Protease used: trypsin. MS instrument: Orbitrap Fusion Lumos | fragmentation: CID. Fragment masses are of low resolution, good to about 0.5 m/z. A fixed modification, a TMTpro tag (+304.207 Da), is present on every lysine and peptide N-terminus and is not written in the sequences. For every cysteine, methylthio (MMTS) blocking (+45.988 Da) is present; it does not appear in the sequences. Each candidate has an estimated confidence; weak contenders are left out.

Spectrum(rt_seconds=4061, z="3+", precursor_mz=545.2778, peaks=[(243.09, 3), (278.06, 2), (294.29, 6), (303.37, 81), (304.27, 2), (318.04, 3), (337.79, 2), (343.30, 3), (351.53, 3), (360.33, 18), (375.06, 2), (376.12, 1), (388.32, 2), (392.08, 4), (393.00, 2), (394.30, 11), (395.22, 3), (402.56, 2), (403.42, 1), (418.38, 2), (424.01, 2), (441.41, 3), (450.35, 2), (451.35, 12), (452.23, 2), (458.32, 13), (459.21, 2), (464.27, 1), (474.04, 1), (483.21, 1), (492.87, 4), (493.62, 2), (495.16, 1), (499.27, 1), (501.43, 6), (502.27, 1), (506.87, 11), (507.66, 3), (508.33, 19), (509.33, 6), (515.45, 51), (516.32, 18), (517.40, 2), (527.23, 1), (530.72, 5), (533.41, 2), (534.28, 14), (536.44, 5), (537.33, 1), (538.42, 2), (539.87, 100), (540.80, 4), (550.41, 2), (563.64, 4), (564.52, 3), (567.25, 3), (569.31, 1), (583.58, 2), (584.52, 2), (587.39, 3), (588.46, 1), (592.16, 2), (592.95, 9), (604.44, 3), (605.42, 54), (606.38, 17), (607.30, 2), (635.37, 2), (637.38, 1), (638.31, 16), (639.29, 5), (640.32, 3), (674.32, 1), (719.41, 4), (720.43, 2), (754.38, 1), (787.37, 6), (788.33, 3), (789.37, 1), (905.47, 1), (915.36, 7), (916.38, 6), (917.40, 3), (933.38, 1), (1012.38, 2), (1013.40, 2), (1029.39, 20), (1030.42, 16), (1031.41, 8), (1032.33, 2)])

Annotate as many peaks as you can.
451.35 = y_1 | 508.33 = y_2 | 605.42 = y_3 | 303.37 = y_3++ | 719.41 = y_4 | 360.33 = y_4++ | 534.28 = y_7++ | 567.25 = b_2 | 638.31 = b_3 | 787.37 = b_4 | 394.30 = b_4++ | 915.36 = b_5 | 458.32 = b_5++ | 1029.39 = b_6 | 515.45 = b_6++ | 587.39 = y_3-H2O | 452.23 = y_1 isotope | 509.33 = y_2 isotope | 588.46 = y_3-H2O isotope | 606.38 = y_3 isotope | 639.29 = b_3 isotope | 720.43 = y_4 isotope | 788.33 = b_4 isotope | 1030.42 = b_6 isotope

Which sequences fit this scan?
CIACQNPGK (prob. 99%)

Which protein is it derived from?
E3 SUMO-protein ligase RanBP2 (RANBP2, P49792), residues 1626 to 1634.

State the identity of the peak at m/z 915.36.
The ion observed at m/z 915.36 is b_5. It represents the first 5 residues (CIACQ), charge 1+.